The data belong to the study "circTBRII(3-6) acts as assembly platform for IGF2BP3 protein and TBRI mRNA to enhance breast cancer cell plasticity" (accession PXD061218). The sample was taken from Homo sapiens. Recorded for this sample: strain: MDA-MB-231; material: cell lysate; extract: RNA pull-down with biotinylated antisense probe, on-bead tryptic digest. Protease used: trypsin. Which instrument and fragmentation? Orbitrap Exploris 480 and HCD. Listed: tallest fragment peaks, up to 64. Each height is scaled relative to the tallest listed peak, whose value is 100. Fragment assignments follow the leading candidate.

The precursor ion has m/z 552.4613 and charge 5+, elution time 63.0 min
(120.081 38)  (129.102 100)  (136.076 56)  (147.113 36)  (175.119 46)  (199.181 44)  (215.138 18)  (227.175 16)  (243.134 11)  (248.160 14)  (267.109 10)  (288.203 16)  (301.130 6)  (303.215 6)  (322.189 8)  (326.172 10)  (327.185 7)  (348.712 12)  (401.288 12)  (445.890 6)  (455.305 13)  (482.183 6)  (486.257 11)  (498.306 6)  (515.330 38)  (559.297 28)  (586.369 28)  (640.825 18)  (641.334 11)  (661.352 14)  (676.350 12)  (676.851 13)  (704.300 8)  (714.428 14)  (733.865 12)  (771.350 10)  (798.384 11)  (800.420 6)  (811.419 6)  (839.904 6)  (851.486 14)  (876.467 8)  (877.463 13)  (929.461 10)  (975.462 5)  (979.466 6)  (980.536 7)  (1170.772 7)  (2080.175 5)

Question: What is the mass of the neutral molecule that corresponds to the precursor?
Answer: 2757.270 Da, the result of (m/z minus 1.00728) times 5.

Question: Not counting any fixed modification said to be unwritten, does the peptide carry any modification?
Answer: Yes. Reportable: oxidation on M10.

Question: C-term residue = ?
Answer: R (arginine).

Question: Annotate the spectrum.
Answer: 175.119: y1, 288.203: y2, 401.288: y3, 515.330: y4, 586.369: y5, 714.428: y6, 851.486: y7, 980.536: y8, 559.297: y9^2, 640.825: y10^2, 676.350: y11^2, 733.865: y12^2, 798.384: y13^2, 800.420: b7, 704.300: b12^2, 498.306: y4-NH3, 327.185: b6-H2O^2, 199.181: int. LL-CO, 215.138: int. LE-CO, 227.175: int. LL, 243.134: int. LE, 267.109: int. HE, 301.130: int. YH, 486.257: int. DKLE, 136.076: Imm-Y, 676.851: y11^2 M+1

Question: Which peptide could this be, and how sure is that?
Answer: DAKDKLESEM(ox)EDAYHEHQANLLR
Match probability: 99%

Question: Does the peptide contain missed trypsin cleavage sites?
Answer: 2 altogether: after K3 and K5.